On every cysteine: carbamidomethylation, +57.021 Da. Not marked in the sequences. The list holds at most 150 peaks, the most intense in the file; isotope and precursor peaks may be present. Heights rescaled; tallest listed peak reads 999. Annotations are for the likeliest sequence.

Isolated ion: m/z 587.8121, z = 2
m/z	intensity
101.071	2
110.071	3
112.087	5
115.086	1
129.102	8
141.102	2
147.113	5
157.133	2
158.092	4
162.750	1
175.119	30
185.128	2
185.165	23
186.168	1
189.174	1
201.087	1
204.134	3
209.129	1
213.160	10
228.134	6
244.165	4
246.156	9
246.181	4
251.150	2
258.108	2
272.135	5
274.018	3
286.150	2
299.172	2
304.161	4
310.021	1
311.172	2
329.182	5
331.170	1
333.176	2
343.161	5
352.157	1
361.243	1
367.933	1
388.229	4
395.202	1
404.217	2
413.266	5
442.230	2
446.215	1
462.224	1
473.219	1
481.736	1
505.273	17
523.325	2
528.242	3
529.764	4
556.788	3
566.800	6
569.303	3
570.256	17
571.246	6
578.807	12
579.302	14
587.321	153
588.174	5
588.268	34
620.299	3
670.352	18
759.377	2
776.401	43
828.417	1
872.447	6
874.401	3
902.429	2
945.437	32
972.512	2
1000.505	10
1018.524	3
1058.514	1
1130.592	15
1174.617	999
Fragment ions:
y(1) 175.119
y(4) 505.273
y(5) 620.299
y(6) 776.401
y(7)++ 446.215
y(8)++ 481.736
b(2) 213.160
b(6) 670.352
b(8) 872.447
b(9) 1000.505
y(1)-NH3 158.092
y(2)-NH3 286.150
y(6)-NH3 759.377
y(7)-NH3 874.401
y(8)-NH3 945.437
y(8)-NH3++ 473.219
y(9)-NH3 1058.514
y(9)-NH3++ 529.764
a(2) 185.165
a(9) 972.512
p-H2O++ 578.807
p-NH3++ 579.302
p 1174.617
Q immonium 101.071
R-NH3 immonium 112.087
a(2) iso1 186.168
Plausible peptides:
- VIADRDTTQR (good, 90%)
Calculated mass: 1173.6102 Da; Error: -0.5 ppm; Explained intensity: 78%; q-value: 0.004

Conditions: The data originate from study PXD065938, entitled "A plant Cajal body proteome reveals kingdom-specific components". The material is from Nicotiana benthamiana. Conditions of this sample: material: leaf nuclear fractions and isolated Cajal bodies; extract: fluorescence-activated sorted nuclei and particles, crosslink reversed; method: label-free, Orbitrap Exploris 480, top20 HCD; pooled peak list. Enzyme: trypsin. Processing: isotope clusters collapsed and converted to charge 1; other peaks left as measured.